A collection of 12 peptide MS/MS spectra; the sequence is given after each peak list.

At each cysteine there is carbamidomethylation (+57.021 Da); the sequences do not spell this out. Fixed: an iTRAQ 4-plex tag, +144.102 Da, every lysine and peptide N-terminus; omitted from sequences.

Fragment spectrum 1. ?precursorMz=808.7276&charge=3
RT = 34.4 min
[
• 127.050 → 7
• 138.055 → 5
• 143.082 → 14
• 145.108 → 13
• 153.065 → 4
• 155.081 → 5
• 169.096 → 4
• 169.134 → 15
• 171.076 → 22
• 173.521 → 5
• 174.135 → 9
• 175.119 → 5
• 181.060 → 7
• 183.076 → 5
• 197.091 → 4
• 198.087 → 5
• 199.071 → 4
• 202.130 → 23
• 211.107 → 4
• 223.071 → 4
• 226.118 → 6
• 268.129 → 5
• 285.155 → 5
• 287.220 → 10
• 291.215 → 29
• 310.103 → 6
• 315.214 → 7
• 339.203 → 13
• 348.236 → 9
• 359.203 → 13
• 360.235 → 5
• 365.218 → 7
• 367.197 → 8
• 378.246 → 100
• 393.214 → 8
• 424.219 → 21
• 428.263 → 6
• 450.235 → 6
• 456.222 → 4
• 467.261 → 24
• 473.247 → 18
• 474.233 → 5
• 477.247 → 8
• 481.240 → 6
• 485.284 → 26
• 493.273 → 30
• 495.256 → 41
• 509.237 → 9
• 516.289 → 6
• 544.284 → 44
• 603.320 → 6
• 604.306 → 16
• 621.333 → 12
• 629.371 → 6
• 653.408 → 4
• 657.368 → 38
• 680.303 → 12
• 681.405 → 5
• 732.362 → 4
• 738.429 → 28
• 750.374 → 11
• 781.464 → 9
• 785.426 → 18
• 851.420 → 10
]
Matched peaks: tag ion 145.11 | y1 291.22 | b2 359.20 | y2-H2O 360.24 | y2 378.25 | b3-NH3 456.22 | b3 473.25 | y3 493.27 | a4 516.29 | b4 544.28 | y4-H2O 603.32 | y4-NH3 604.31 | y4 621.33 | a5 629.37 | b5 657.37 | y5-H2O 732.36 | y5 750.37 | b6 785.43 | y6 851.42
Ranked matches:
1) VDNALQSGNSQESVTEQDSK - confident

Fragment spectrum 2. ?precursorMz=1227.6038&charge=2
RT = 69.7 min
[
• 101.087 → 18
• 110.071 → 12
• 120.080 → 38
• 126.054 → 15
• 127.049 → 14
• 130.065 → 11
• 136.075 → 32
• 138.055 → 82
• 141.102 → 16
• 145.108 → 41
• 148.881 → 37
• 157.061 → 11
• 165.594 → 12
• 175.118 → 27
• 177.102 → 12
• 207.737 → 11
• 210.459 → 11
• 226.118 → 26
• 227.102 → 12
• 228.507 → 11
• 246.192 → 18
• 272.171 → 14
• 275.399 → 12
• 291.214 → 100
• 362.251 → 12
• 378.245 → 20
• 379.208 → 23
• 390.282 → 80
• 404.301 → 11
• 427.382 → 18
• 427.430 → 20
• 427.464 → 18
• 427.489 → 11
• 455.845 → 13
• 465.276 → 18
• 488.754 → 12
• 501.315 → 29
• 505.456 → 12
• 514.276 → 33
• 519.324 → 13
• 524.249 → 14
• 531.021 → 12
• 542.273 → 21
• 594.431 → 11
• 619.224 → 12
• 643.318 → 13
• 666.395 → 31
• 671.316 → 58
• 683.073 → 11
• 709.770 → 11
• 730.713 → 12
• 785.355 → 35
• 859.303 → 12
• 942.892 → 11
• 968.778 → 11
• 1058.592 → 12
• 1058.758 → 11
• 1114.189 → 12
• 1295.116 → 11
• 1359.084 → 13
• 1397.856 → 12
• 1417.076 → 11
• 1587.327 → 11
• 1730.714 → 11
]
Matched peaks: immonium F 120.08 | immonium Y 136.08 | tag ion 145.11 | y1 291.21 | b2 379.21 | y2 390.28 | y3-H2O 501.32 | a3 514.28 | y3 519.32 | b3 542.27 | a4 643.32 | y4 666.40 | b4 671.32 | b5 785.36
Ranked matches:
1) AYYENSPQQVFSTEFEVK - fairly confident

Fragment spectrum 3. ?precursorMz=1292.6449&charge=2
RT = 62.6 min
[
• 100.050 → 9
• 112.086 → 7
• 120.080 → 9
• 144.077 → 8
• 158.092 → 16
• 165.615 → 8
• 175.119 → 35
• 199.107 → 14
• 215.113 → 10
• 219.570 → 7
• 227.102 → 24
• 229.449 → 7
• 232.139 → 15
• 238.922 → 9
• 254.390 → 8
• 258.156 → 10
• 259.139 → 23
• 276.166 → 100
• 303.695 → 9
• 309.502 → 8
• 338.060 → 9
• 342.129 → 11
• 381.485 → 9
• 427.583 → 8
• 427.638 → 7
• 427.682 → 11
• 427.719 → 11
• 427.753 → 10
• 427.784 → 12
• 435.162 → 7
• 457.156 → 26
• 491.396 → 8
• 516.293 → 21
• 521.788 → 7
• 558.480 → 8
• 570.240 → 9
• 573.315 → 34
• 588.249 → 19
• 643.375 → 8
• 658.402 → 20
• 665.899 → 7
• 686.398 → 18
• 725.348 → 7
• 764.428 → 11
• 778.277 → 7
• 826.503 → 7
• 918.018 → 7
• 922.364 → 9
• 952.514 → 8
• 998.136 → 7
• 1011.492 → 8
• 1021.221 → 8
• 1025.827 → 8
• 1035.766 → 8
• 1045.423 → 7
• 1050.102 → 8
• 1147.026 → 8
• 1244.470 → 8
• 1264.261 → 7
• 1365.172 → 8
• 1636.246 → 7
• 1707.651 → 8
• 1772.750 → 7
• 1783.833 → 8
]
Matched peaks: immonium R-NH3 112.09 | immonium F 120.08 | y1-NH3 158.09 | y1 175.12 | y2-H2O 258.16 | y2-NH3 259.14 | y2 276.17 | b4 516.29 | b5 573.32 | a6 658.40 | b6 686.40 | y6 764.43 | b8 952.51
Ranked matches:
1) VSGQGLHEGHTFEPAEFIIDTR - fairly confident

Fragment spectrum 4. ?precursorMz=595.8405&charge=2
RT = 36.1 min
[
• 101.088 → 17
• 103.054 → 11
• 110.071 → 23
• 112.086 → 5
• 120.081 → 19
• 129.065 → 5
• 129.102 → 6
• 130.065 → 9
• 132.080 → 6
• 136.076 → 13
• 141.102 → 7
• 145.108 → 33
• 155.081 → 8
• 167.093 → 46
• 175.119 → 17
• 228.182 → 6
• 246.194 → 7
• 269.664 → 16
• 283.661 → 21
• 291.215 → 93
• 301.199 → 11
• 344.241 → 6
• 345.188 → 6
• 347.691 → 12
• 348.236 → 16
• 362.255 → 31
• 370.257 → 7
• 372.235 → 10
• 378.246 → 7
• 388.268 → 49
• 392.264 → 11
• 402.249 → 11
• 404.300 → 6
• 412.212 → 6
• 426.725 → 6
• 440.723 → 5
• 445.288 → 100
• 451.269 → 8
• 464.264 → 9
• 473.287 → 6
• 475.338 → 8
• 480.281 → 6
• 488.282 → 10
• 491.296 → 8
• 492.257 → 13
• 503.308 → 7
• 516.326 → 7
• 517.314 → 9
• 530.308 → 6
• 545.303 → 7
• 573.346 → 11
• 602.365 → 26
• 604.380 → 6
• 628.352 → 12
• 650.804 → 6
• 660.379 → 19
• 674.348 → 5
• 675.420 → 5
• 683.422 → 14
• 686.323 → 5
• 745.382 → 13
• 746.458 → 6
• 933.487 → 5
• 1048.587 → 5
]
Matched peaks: tag ion 145.11 | y1 291.22 | y2 348.24 | y3 445.29 | a3 503.31 | y4 516.33 | y5 573.35 | y6 660.38 | y8 933.49
Ranked matches:
1) LSWSGAPGK - confident

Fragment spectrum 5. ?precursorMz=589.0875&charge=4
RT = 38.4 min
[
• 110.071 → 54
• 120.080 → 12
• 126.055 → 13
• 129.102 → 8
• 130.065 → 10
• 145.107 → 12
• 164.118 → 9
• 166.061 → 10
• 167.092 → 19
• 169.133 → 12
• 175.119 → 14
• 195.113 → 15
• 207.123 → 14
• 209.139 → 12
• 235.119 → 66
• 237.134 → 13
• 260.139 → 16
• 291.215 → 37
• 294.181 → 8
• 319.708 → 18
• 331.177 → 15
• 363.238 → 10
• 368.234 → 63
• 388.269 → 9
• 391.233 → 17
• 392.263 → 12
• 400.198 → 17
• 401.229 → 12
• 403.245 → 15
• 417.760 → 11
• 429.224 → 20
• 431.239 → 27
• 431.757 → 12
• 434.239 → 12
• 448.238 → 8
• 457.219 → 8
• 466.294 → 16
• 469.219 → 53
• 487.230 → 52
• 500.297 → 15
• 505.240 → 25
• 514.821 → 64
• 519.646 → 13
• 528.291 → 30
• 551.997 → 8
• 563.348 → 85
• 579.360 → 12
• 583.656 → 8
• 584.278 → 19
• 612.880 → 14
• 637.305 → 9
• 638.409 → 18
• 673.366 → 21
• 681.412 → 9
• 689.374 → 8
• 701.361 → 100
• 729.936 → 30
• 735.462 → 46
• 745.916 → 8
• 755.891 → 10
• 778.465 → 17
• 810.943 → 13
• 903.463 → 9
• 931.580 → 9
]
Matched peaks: immonium H 110.07 | tag ion 145.11 | y1 175.12 | int(PP) 195.11 | int(PH-CO) 207.12 | int(HV-CO) 209.14 | int(PH) 235.12 | int(HV) 237.13 | b1 260.14 | int(PVP) 294.18 | y5 2+ 319.71 | b2 331.18 | y6 2+ 368.23 | int(PVPP) 391.23 | b3-H2O 400.20 | int(PPPH) 429.22 | int(PPHV) 431.24 | y8 2+ 466.29 | b4-H2O 487.23 | b4 505.24 | y9 2+ 514.82 | int(PPPHV) 528.29 | y10 2+ 563.35 | b5-H2O 584.28 | y11 2+ 612.88 | y5 638.41 | a6 673.37 | y12 2+ 681.41 | b6 701.36 | y13 2+ 729.94 | y6 735.46 | y14 2+ 778.47 | y8 931.58
Ranked matches:
1) DASSPVPPPHVPPPVPPLRPR - confident

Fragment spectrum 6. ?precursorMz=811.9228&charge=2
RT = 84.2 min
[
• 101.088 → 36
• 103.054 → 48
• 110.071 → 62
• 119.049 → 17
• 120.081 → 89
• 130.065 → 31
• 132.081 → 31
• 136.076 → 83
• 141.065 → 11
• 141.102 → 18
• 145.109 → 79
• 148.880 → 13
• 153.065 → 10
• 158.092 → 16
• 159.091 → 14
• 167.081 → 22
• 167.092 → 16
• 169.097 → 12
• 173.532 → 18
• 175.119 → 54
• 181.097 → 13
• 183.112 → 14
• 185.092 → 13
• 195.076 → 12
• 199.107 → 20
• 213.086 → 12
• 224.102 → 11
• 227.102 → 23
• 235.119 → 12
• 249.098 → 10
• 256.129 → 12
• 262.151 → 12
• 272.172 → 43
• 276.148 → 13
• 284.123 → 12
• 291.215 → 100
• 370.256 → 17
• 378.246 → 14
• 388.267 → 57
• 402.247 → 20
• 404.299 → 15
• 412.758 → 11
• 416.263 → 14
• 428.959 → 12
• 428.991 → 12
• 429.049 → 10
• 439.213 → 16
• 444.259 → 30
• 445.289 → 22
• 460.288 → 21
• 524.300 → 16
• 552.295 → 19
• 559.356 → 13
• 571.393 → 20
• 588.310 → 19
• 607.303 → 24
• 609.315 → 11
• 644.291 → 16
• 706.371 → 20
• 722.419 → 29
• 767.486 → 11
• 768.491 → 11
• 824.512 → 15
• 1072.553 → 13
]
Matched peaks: immonium Y 136.08 | tag ion 145.11 | y1-NH3 158.09 | y1 175.12 | b1 276.15 | b2 439.21 | y4 460.29 | a3 524.30 | b3 552.30 | y5 559.36 | b4 609.32 | y6 722.42
Ranked matches:
1) MYLGYEYVTAIR - confident

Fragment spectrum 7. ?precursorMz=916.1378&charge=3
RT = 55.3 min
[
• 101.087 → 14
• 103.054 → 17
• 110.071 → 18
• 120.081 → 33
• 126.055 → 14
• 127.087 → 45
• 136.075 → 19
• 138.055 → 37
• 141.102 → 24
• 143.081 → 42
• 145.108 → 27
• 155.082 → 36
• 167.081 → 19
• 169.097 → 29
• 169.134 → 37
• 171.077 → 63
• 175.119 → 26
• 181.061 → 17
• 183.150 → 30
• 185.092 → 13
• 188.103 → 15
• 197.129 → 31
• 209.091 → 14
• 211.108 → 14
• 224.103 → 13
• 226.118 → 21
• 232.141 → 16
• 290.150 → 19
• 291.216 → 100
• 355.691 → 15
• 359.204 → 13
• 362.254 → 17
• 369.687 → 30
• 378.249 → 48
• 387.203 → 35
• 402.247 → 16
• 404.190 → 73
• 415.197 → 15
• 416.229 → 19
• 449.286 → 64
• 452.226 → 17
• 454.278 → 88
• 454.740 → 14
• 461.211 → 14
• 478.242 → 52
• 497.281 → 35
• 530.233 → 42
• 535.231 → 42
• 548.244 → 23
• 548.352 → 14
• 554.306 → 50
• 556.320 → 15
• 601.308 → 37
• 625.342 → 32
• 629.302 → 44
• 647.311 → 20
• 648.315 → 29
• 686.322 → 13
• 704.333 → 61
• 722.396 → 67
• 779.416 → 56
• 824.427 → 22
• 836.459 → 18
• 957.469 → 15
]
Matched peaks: tag ion 145.11 | y1 291.22 | y2 378.25 | y3 449.29 | b4 535.23 | y4 548.35 | b5 648.32 | y24 3+ 824.43 | y7 836.46
Ranked matches:
1) MSGDLSSNVTVSVTSSTISSNVASK - fairly confident

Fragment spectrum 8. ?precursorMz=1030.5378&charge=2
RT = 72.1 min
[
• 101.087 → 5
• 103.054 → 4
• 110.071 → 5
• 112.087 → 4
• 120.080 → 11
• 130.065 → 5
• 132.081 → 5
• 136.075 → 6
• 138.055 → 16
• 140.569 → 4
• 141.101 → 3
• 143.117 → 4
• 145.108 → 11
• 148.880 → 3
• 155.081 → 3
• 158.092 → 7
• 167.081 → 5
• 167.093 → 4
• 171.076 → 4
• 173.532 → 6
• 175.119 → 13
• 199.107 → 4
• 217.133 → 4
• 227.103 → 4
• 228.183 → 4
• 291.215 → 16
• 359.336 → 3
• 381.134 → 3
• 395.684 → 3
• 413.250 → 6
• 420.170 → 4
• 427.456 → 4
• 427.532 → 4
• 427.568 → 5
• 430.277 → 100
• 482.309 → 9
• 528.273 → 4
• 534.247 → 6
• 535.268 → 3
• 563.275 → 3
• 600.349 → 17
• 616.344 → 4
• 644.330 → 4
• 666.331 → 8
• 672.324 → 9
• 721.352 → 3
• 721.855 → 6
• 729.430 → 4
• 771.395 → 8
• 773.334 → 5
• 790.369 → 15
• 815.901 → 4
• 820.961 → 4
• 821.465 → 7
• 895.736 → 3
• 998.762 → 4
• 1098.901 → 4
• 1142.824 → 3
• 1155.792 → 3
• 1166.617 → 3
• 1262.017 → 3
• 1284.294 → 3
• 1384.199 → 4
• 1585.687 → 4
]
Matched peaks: immonium R-NH3 112.09 | tag ion 145.11 | y1-NH3 158.09 | y1 175.12 | y4-NH3 413.25 | b2 420.17 | y4 430.28 | y5-NH3 528.27 | y6 616.34 | b10 2+ 666.33 | y7 729.43 | b5-NH3 773.33 | b5 790.37 | b13 2+ 815.90 | y15 2+ 820.96 | y15 2+ isotope 821.47
Ranked matches:
1) CDRVDQLTAQLADLAAR - fairly confident

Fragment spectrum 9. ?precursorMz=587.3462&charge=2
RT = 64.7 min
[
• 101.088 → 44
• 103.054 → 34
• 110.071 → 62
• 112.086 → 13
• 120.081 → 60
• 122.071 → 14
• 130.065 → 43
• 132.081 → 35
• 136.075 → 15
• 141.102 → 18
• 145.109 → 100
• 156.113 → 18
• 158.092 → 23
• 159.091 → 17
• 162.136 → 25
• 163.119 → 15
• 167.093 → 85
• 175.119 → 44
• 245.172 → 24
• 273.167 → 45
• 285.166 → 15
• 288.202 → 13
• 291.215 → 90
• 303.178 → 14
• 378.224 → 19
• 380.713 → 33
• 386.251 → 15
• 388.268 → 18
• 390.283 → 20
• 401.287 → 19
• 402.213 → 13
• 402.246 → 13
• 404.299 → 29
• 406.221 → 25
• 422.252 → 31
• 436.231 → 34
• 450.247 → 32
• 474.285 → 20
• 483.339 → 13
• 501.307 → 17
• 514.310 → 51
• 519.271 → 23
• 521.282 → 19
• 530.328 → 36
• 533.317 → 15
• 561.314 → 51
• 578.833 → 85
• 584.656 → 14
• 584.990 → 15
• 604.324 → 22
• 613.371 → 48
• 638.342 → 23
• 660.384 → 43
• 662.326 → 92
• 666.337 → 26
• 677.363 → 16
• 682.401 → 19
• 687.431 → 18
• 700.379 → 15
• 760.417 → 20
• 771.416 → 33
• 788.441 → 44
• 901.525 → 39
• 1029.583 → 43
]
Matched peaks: immonium R-NH3 112.09 | tag ion 145.11 | y1-NH3 158.09 | immonium W 159.09 | y1 175.12 | a1 245.17 | b1 273.17 | y2 288.20 | b2 386.25 | y3 474.29 | b3 514.31 | y4 561.31 | precursor-NH3 2+ 578.83 | y5 660.38 | b5-H2O 682.40 | y6-NH3 771.42 | y6 788.44 | y7 901.53
Ranked matches:
1) QIQVSWLR - confident

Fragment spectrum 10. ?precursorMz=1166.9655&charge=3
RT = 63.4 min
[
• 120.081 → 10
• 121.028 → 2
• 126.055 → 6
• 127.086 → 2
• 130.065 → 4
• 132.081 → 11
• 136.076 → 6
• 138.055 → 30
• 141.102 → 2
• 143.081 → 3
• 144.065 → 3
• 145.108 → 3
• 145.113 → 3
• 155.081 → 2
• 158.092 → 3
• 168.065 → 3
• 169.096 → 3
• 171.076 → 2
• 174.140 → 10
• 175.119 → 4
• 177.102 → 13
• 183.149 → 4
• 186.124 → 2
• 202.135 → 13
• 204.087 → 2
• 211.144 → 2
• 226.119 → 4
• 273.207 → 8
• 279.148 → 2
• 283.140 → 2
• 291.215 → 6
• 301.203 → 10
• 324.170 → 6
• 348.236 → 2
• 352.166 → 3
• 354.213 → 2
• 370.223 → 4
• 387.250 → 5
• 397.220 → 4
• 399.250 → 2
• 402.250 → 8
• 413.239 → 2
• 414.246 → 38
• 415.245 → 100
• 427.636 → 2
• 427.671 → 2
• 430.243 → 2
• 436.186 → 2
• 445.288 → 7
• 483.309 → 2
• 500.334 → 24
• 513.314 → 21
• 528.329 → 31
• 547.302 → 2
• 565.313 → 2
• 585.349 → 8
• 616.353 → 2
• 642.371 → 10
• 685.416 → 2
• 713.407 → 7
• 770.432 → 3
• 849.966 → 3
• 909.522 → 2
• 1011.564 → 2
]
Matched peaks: int(GP-CO) 127.09 | immonium Y 136.08 | int(PA-CO) 141.10 | int(AA) 143.08 | int(GP) 155.08 | y1-NH3 158.09 | int(PA) 169.10 | y1 175.12 | int(PL-CO) 183.15 | int(PL) 211.14 | int(PQ) 226.12 | a2 273.21 | int(GPQ) 283.14 | b2 301.20 | a3 387.25 | y4-NH3 397.22 | int(EK) 402.25 | y4 414.25 | b3 415.25 | a4 500.33 | y5 513.31 | b4 528.33 | int(YEK-H2O) 547.30 | int(YEK) 565.31 | b5 585.35 | b6 642.37 | a7 685.42 | b7 713.41 | b8 770.43 | y9 909.52
Ranked matches:
1) GVNIGGAGSYIYEKPLAEGPQVTGPIEVPAAR - fairly confident

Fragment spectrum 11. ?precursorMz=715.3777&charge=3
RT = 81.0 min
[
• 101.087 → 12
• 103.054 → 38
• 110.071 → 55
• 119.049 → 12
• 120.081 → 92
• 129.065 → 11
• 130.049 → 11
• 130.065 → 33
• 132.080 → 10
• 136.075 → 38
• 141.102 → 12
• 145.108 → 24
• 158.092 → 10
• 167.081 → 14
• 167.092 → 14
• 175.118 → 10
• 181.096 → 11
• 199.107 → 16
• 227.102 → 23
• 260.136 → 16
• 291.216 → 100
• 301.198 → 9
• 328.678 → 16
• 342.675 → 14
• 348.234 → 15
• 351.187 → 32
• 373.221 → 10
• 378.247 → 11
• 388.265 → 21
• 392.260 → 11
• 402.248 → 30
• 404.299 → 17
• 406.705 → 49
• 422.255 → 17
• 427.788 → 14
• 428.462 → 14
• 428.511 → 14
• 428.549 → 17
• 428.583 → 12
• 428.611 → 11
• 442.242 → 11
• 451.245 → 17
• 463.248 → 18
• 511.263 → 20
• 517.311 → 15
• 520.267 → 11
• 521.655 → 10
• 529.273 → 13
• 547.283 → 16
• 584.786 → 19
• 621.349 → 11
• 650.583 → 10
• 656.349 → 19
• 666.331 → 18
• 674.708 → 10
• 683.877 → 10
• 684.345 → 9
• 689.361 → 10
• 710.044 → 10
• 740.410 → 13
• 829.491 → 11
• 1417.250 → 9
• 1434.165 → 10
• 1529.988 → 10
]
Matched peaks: immonium H 110.07 | immonium F 120.08 | tag ion 145.11 | y1-NH3 158.09 | y1 175.12 | b1 260.14 | b5 2+ 342.68 | b2 373.22 | b6 2+ 406.71 | b3-H2O 442.24 | b7 2+ 463.25 | b8-H2O 2+ 511.26 | y4 517.31 | b8 2+ 520.27 | b4-H2O 529.27 | b4 547.28 | b9 2+ 584.79 | a5 656.35 | b5-H2O 666.33 | b5 684.35 | y7 829.49
Ranked matches:
1) DLSSHQLNEFLAQTLQR - confident

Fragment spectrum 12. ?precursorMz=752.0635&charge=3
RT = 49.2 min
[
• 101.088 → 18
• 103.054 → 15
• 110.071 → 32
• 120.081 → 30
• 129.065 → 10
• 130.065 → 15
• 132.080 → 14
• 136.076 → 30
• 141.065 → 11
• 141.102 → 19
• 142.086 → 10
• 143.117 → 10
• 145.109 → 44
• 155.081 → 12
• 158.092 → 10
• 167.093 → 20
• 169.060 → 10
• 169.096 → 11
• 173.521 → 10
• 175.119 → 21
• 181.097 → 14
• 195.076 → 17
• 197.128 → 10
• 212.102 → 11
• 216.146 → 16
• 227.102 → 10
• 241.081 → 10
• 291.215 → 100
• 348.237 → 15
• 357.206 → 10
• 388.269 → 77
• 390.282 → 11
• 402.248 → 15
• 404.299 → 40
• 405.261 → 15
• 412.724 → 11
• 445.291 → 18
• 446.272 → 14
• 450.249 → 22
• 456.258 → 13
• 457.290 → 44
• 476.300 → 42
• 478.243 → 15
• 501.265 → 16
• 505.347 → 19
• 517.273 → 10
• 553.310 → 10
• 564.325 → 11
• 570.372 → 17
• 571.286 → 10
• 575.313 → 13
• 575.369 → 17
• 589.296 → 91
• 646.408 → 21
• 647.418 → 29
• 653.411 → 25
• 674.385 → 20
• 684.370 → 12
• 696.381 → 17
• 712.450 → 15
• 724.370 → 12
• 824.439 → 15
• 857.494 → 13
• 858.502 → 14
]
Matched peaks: immonium H 110.07 | tag ion 145.11 | y1-NH3 158.09 | y1 175.12 | b6 2+ 412.72 | y4 446.27 | y5 575.31 | y6 674.39 | b5 696.38 | b6 824.44
Ranked matches:
1) LHTEAQIQEEGTVVELTGR - fairly confident

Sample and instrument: The biological source of the sample is Homo sapiens. Pooled tissue disrupted in liquid nitrogen, lysed in 0.5% SDS/100 mM TEAB, BCA assay; serum pooled and depleted with MARS-14 column; iTRAQ labelling; LC-MS/MS on LTQ Orbitrap. Conditions of this sample: material: brain vessel tissue; groups in itraq mix: control and three intracranial aneurysm subgroups (pooled). The sample was digested using trypsin. Spectra were acquired by HCD fragmentation; the instrument was LTQ Orbitrap.